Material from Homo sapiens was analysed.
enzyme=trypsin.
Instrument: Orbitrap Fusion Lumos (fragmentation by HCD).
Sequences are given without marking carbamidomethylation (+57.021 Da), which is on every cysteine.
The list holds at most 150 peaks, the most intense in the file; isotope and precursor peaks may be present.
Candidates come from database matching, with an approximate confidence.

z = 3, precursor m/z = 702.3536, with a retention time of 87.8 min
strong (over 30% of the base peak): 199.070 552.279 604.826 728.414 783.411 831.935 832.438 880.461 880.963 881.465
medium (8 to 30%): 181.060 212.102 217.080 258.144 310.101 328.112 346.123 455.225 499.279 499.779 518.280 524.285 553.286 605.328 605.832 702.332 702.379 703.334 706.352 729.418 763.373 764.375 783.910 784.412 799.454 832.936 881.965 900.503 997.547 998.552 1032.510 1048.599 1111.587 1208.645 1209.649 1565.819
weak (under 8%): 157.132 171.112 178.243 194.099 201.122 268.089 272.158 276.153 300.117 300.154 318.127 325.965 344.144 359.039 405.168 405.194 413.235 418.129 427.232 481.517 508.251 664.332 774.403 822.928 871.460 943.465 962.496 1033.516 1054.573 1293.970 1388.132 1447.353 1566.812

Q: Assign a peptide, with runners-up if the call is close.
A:
* [Acetyl]-SSEPPPPYPGGPTAPLLEEK (almost certain)

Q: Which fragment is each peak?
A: {"194.099": "y3-H2O++", "199.070": "b2-H2O+", "212.102": "int. PGG", "217.080": "b2+", "258.144": "y2-H2O+", "276.153": "y2+", "318.127": "a3+", "328.112": "b3-H2O+", "346.123": "b3+", "405.194": "y3+", "455.225": "int. PPPY", "499.279": "y9++", "499.779": "y9++ isotope", "518.280": "y4+", "552.279": "int. PPPPY", "553.286": "int. PPPPY isotope", "604.826": "y12++", "605.328": "y12++ isotope", "605.832": "y12++ 2nd isotope", "728.414": "y6+", "729.418": "y6+ isotope", "774.403": "y15-H2O++", "783.411": "y15++", "783.910": "y15++ isotope", "784.412": "y15++ 2nd isotope", "799.454": "y7+", "822.928": "y16-H2O++", "831.935": "y16++", "832.438": "y16++ isotope", "832.936": "y16++ 2nd isotope", "871.460": "y17-H2O++", "880.461": "y17++", "880.963": "y17++ isotope", "881.465": "y17++ 2nd isotope", "881.965": "y17++ 3rd isotope", "900.503": "y8+", "997.547": "y9+", "998.552": "y9+ isotope", "1054.573": "y10+", "1111.587": "y11+", "1208.645": "y12+", "1209.649": "y12+ isotope", "1565.819": "y15+", "1566.812": "y15+ isotope"}

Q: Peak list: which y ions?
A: y2, y3, y4, y6, y7, y8, y9, y10, y11, y12, y15, y16 and y17.

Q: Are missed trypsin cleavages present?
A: No, none.